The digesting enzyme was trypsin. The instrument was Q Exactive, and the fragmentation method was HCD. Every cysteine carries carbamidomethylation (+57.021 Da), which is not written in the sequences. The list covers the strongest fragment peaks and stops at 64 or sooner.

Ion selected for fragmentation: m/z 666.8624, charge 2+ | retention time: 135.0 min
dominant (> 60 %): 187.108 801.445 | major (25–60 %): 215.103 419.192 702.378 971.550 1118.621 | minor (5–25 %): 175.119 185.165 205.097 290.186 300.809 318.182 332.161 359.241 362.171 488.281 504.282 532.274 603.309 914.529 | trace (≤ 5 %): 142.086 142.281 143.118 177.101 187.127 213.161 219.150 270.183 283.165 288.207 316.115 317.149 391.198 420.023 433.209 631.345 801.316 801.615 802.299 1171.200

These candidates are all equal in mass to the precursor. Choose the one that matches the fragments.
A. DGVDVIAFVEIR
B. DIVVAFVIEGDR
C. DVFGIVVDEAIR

C
The b and y ion matches total 2 for A, 1 for B and 14 for C.

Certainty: very strong
Peak annotations: 175.12 (y1), 177.10 (int. FG-28), 185.17 (int. IV-28), 187.11 (a2), 205.10 (int. FG), 213.16 (int. IV), 215.10 (b2), 270.18 (int. GIV), 316.12 (int. DEA), 318.18 (int. FGI), 359.24 (y3), 362.17 (b3), 391.20 (a4), 419.19 (b4), 488.28 (y4), 504.28 (a5), 532.27 (b5), 603.31 (y5), 631.35 (b6), 702.38 (y6), 801.45 (y7), 914.53 (y8), 971.55 (y9), 1118.62 (y10)